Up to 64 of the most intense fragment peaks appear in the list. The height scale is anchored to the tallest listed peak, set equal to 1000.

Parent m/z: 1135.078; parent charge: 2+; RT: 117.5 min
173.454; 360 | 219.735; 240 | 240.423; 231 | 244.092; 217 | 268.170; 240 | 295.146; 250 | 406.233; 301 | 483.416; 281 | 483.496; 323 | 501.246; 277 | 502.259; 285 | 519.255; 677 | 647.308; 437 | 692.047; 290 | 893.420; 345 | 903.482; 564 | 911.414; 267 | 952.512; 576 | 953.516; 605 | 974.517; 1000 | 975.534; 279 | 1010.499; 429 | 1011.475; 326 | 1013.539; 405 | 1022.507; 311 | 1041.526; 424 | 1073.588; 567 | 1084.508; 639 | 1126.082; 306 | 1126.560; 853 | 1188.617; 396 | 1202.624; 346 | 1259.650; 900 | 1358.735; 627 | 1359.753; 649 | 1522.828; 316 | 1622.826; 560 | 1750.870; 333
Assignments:
- 244.092: b2
- 406.233: y4
- 501.246: b4-18
- 502.259: y5-18
- 519.255: b4
- 647.308: b5
- 893.420: b7-18
- 903.482: y9
- 911.414: b7
- 974.517: y10
- 1010.499: b8
- 1013.539: y19(2+)
- 1073.588: y11
- 1126.082: precursor-18(2+)
- 1126.560: precursor-17(2+)
- 1188.617: y12
- 1259.650: y13
- 1358.735: y14
- 1622.826: y16
- 1750.870: y17
Candidate sequences:
1. NEKFQTYVADVAAQALNTSAK (very strong)
Modified residues: none
Theoretical neutral mass: 2268.1386 Da
Cleavages seen: 10 of 20
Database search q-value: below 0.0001
Observed mass: 2268.141 Da
Order not shown by the fragments: N1-E2, K3-F4, T6-Y7, A13-N17, T18-K21

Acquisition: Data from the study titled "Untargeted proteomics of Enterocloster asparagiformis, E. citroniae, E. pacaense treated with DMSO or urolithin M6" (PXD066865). Experimental condition: material: cell lysate; treatment: vehicle (DMSO); time: 4 h. The digesting enzyme was trypsin. Mass spectrometer used: Orbitrap Fusion.